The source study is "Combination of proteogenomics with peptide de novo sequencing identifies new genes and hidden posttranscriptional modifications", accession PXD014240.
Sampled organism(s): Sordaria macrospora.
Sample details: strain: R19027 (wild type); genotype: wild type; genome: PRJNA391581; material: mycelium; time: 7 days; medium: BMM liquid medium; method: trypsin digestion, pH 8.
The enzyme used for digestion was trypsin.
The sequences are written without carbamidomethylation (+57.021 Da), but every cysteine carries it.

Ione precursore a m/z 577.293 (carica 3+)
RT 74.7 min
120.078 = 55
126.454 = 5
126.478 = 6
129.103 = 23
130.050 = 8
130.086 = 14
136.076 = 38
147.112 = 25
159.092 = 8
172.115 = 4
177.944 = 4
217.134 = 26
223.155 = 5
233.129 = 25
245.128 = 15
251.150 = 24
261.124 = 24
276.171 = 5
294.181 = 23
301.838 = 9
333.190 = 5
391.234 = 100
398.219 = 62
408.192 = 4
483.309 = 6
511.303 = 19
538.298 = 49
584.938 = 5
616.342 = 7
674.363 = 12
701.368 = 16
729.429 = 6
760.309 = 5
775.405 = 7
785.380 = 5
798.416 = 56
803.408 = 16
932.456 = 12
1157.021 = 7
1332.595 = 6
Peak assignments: 147.112 y1, 294.181 y2, 391.234 y3, 538.298 y4, 701.368 y5, 798.416 y6, 398.219 b3, 511.303 b4, 674.363 b5, 803.408 b6, 932.456 b7, 129.103 y1-H2O, 130.086 y1-NH3, 276.171 y2-H2O, 483.309 a4, 217.134 internal FP-CO, 223.155 internal LH-CO, 233.129 internal PY-CO, 245.128 internal FP, 251.150 internal LH, 261.124 internal PY, 408.192 internal PYF, 120.078 immonium F, 136.076 immonium Y
Possible peptides:
#1 FLHLYEEPYFPFK - very strong
Chemical formula: C89H116N16O20; Calculated mass: 1728.8552 Da; Matched intensity: 87%; From protein: Prenylcysteine lyase domain-containing protein (SMACR_06050, A0A8S8ZK22); Species: Sordaria macrospora; Stretches of unproven order: F1-H3